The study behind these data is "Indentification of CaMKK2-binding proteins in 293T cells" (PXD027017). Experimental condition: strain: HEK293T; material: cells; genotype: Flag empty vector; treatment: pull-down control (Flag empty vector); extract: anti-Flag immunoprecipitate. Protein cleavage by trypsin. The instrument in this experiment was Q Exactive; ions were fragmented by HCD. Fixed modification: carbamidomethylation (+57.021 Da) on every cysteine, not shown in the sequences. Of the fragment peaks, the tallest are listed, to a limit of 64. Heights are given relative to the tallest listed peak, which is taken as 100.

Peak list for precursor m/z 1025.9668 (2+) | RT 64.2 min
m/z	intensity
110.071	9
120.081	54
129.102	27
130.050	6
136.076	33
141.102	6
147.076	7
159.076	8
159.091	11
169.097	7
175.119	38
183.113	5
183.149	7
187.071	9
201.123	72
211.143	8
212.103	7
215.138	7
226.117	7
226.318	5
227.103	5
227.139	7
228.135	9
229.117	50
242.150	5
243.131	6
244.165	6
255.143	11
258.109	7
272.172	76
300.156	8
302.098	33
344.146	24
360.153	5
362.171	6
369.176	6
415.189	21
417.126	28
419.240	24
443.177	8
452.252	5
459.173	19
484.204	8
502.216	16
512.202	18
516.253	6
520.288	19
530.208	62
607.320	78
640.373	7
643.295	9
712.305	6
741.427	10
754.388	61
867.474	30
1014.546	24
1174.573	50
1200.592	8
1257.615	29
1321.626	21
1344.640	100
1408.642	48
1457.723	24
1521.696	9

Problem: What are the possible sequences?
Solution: DLDDALSM(ox)CFLFSTFPR
How sure: very strong

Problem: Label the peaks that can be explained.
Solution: 120.08 imm. F; 159.08 internal-DA-CO; 175.12 y1; 187.07 internal-DA; 201.12 a2; 229.12 b2; 255.14 y2-NH3; 272.17 y2; 300.16 internal-DAL; 302.10 internal-DDA; 344.15 b3; 419.24 y3; 459.17 b4; 502.22 a5; 512.20 b5-H2O; 520.29 y4; 530.21 b5; 607.32 y5; 643.30 b6; 754.39 y6; 867.47 y7; 1014.55 y8; 1174.57 y9; 1257.62 y10-CH4SO; 1344.64 y11-CH4SO; 1408.64 y11; 1457.72 y12-CH4SO

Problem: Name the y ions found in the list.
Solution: y1, y2, y3, y4, y5, y6, y7, y8, y9 and y11.

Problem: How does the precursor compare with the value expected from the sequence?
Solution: The expected m/z is 1025.9661, making the error +0.7 ppm.